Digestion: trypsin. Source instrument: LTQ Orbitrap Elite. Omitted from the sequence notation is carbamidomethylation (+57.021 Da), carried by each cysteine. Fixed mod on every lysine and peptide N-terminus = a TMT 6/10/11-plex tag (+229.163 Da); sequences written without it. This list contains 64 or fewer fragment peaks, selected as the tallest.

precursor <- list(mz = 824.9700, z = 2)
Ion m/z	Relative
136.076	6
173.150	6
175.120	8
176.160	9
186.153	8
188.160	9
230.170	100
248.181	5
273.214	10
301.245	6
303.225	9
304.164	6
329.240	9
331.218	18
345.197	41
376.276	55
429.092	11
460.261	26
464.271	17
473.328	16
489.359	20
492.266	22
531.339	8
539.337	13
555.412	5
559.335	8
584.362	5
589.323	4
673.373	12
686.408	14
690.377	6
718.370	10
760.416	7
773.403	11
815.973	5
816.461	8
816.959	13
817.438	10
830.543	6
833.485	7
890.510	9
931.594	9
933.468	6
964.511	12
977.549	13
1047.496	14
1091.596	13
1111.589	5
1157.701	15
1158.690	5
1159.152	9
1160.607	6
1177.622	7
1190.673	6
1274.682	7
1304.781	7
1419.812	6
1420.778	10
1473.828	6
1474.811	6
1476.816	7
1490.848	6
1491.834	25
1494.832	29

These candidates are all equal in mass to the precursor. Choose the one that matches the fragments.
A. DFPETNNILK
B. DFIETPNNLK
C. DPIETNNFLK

The answer is A. Tally of matched b and y ions: 10 for A, 4 for B and 3 for C.

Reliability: 99%
Peak annotations: 230.170 -> intact tag | 345.197 -> b1 | 376.276 -> y1 | 464.271 -> a2 | 489.359 -> y2 | 492.266 -> b2 | 589.323 -> b3 | 718.370 -> b4 | 815.973 -> precursor-H2O^2 | 816.461 -> precursor-NH3^2 | 816.959 -> precursor-NH3^2 iso1 | 830.543 -> y5 | 931.594 -> y6 | 933.468 -> b6 | 1047.496 -> b7